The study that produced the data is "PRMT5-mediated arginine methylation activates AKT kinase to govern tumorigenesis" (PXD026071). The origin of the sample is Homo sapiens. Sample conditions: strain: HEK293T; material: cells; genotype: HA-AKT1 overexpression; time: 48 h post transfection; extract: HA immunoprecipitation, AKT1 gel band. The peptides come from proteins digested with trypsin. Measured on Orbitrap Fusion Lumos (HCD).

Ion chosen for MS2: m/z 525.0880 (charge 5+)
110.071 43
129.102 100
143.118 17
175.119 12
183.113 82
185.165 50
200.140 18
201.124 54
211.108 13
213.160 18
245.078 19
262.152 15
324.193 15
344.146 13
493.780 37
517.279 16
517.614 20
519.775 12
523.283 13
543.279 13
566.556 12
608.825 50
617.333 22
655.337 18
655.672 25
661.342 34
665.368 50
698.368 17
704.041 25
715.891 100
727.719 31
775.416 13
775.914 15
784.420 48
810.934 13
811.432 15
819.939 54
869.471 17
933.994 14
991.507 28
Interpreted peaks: 110.07 = immonium H, 175.12 = y1, 185.17 = int VI-CO, 200.14 = int AK, 201.12 = a2, 211.11 = b2-H2O, 213.16 = int VI, 245.08 = int DE, 262.15 = y2, 324.19 = b3-H2O, 344.15 = int DEV, 493.78 = y8^2+, 523.28 = y13^3+, 608.83 = y10^2+, 617.33 = y5, 661.34 = y17^3+, 665.37 = y11^2+, 704.04 = y18^3+, 715.89 = y12^2+, 727.72 = y19^3+, 775.42 = y13-H2O^2+, 775.91 = y13-NH3^2+, 784.42 = y13^2+, 810.93 = y14-H2O^2+, 811.43 = y14-NH3^2+, 819.94 = y14^2+, 869.47 = y15^2+, 933.99 = y16^2+, 991.51 = y17^2+
Peptide: EVIVAKDEVAHTLTENRVLQNSR
ID confidence: 0.99
Mods: none
Chemical formula: C111H189N35O38
Mass error: +3.9 ppm
Intensity explained: 72%
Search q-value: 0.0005
Organism: Homo sapiens
Measured neutral mass: 2620.404 Da